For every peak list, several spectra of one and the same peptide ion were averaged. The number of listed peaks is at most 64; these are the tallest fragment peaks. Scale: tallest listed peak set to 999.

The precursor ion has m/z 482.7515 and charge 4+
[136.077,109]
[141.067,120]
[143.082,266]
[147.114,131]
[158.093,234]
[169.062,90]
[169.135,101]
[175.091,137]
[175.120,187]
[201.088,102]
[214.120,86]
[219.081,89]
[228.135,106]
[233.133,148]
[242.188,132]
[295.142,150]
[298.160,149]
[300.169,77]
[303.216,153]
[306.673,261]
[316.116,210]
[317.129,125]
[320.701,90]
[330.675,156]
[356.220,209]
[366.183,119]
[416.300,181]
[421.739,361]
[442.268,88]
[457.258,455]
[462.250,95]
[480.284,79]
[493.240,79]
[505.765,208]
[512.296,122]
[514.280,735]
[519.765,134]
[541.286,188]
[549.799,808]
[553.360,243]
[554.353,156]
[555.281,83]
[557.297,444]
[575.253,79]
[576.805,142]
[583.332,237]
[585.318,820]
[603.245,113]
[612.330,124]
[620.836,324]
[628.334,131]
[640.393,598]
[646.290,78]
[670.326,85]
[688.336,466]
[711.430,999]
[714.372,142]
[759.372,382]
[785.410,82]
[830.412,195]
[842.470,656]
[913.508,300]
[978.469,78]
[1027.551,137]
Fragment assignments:
711.430 → y(6)
585.318 → y(11)²⁺
549.799 → y(10)²⁺
514.280 → y(9)²⁺
842.470 → y(7)
640.393 → y(5)
688.336 → b(6)
457.258 → y(8)²⁺
557.297 → b(5)
759.372 → b(7)
421.739 → y(7)²⁺
620.836 → y(12)²⁺
913.508 → y(8)
143.082 → int(AA)
553.360 → y(4)
316.116 → int(AED)
356.220 → y(6)²⁺
505.765 → y(9)-NH3²⁺
830.412 → b(8)
541.286 → y(10)-NH3²⁺
416.300 → y(3)
303.216 → y(2)
576.805 → y(11)-NH3²⁺
1027.551 → y(9)
242.188 → b(2)
147.114 → y(1)
317.129 → int(NAM)
201.088 → int(AE)
320.701 → y(5)²⁺
442.268 → b(4)
214.120 → int(AAA)
670.326 → b(6)-H2O
Proposed sequence: LKAEDMAAANAMASHLRK (very strong)
Share of listed intensity explained: 72%; Source protein: Cysteine--tRNA ligase (cysS, P21888); Position in protein: 369-386; Organism: Escherichia coli; Residues the ladder does not order: L1-K2, A3-E4

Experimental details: The analysed material came from Escherichia coli. Peptides were fragmented with HCD.